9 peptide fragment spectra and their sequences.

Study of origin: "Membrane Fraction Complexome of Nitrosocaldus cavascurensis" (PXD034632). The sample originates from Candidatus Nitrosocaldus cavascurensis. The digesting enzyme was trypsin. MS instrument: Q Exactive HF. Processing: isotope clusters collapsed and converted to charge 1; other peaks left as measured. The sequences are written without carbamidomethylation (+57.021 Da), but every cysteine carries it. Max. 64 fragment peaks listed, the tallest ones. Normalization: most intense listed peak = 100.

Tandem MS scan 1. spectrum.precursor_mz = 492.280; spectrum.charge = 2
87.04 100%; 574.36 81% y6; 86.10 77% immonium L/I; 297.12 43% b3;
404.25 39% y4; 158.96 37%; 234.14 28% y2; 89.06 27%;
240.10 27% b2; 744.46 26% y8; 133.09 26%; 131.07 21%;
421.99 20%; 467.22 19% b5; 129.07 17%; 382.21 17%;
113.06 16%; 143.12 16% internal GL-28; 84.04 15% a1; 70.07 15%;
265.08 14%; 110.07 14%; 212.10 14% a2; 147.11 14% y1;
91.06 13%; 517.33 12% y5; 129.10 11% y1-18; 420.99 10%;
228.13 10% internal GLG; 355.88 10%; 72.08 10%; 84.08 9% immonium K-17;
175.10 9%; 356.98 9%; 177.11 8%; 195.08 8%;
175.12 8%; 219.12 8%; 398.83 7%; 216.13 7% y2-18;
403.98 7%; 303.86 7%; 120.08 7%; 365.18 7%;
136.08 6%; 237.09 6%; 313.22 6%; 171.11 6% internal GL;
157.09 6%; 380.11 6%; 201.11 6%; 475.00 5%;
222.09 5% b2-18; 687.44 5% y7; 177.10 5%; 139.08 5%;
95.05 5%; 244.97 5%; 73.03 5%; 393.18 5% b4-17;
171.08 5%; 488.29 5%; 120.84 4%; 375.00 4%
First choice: (-17.03)-QQGLGLGLSK
Certainty: 99%
Order taken from the database: Q1-Q2, G7-L8

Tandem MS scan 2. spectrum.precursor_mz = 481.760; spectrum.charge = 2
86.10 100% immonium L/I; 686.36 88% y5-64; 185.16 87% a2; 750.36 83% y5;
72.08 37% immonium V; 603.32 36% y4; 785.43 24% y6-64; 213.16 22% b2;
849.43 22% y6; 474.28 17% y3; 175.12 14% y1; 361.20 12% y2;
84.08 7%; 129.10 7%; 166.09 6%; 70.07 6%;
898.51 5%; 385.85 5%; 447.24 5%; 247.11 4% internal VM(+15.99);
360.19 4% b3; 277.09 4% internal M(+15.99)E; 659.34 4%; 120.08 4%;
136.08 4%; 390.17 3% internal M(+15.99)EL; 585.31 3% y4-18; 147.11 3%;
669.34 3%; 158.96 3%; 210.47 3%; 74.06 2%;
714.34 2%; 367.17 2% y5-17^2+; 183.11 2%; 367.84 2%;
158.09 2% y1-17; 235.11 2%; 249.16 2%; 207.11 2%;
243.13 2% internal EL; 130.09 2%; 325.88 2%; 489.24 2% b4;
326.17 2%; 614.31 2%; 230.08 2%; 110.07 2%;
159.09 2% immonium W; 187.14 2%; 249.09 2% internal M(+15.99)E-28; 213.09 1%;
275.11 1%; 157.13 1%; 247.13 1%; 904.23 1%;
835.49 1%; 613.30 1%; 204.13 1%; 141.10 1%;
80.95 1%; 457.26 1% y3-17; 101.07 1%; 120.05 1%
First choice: LVM(+15.99)ELWR
Certainty: 99%
Order taken from the database: none

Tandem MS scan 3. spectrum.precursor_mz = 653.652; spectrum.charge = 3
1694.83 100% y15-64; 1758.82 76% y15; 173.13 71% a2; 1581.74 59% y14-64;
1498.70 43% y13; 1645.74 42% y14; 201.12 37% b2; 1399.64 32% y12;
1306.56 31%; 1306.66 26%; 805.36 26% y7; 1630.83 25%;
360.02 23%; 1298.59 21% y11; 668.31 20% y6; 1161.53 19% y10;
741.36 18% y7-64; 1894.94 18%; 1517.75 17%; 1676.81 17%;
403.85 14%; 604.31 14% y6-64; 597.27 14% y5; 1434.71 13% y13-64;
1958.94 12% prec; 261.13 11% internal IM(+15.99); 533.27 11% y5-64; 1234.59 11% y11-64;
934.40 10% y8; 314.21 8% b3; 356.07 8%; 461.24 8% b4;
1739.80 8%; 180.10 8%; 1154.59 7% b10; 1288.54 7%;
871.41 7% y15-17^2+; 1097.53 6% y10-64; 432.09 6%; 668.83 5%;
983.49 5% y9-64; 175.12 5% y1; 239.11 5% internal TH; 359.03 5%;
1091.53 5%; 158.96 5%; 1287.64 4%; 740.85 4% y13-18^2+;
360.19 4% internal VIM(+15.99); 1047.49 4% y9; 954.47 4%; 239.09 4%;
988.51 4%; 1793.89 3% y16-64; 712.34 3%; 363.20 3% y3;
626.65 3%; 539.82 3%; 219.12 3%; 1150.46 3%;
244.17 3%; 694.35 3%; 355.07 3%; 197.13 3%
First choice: TVIM(+15.99)VTHNLEHASM(+15.99)STR
Certainty: 99%
Order taken from the database: T1-V2, S13-M14, S15-T16

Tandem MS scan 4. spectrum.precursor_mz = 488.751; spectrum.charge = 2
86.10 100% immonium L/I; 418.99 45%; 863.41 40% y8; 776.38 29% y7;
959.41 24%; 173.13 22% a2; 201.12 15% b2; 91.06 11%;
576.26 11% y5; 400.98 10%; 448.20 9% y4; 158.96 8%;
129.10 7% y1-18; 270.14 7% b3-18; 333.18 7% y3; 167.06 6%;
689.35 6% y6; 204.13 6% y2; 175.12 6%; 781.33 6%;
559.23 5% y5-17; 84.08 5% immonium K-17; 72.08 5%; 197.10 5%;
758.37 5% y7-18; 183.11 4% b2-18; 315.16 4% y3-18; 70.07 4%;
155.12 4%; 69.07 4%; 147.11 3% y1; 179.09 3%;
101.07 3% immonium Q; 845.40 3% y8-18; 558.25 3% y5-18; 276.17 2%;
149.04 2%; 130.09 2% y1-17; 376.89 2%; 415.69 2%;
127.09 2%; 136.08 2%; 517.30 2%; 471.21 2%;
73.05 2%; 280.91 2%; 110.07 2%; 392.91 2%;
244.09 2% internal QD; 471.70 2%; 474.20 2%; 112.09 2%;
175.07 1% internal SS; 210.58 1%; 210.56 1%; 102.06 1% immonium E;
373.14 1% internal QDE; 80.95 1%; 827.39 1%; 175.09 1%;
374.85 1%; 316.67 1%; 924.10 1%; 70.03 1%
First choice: ISSLQDEGK
Certainty: 99%
Order taken from the database: none

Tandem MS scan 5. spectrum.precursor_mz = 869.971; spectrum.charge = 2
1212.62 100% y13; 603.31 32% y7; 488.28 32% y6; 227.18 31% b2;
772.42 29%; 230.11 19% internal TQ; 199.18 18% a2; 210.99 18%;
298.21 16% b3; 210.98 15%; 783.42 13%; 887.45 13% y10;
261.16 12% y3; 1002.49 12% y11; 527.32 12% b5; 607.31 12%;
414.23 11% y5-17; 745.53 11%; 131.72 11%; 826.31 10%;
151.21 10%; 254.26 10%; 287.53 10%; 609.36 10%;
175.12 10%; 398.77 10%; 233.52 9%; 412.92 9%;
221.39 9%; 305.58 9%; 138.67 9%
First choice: LLATQPIDNGIDGVAGGK
Certainty: 90%
Order taken from the database: T4-Q5, P6-I7, N9-I11, G13-A15, G16-K18

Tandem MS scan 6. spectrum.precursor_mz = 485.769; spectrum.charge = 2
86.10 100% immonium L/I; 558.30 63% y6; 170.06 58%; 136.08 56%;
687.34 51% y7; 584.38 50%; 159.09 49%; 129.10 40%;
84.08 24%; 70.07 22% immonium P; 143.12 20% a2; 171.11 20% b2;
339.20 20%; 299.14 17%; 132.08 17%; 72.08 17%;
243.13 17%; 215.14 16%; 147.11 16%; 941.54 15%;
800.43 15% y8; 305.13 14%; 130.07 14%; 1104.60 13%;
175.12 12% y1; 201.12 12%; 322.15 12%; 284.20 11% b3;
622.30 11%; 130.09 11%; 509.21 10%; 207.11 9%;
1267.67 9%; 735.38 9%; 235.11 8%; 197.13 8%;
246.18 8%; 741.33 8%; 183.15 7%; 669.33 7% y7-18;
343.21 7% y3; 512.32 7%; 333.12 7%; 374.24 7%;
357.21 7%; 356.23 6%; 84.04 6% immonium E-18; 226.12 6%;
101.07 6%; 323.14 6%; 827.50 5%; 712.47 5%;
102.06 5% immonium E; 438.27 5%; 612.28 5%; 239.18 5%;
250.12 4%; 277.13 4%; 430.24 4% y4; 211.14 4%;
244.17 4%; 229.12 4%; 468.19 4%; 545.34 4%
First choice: GLLEAGSPAR
Certainty: 99%
Order taken from the database: G1-L2, A5-G6, P8-A9

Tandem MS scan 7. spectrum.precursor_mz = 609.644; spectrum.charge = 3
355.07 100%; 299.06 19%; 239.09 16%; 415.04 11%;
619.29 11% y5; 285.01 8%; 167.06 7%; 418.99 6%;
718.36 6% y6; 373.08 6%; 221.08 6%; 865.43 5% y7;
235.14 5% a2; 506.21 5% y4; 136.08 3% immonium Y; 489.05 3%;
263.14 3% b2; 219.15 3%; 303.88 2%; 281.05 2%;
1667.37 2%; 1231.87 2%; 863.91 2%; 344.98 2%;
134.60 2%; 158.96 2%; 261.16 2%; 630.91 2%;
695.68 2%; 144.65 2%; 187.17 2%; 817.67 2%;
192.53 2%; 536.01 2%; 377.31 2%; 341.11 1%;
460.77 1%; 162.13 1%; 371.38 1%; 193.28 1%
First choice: YVISANSGGLFVIDDEK
Certainty: 90%
Order taken from the database: Y1-V2, I3-L10, D14-K17

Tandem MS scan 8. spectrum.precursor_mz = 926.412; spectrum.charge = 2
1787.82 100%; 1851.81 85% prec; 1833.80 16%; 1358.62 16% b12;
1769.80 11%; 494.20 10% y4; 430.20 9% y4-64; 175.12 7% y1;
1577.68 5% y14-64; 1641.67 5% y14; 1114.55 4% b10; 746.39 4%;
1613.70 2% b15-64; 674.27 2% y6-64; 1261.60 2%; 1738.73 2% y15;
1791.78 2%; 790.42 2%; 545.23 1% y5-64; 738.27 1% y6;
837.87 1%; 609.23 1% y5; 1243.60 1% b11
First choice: IPGFELEGRDEDGM(+15.99)DR
Certainty: 90%
Order taken from the database: G3-D10, G13-D15

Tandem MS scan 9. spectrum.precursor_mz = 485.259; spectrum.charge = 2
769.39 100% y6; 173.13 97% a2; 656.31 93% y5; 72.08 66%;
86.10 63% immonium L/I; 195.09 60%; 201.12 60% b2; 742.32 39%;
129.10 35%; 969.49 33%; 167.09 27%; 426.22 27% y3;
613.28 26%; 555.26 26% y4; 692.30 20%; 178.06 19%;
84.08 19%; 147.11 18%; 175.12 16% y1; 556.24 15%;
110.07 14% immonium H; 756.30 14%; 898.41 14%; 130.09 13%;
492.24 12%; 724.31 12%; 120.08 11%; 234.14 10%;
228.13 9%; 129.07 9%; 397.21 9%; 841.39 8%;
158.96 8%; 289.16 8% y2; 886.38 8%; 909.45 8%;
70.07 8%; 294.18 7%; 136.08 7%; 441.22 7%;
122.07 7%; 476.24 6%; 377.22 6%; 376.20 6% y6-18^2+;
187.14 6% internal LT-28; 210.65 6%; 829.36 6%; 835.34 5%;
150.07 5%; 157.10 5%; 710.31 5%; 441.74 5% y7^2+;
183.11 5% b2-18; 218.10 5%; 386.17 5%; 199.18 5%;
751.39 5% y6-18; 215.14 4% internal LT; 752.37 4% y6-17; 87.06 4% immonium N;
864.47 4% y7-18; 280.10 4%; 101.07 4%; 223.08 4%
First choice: SLLTEHNR
Certainty: 99%
Order taken from the database: none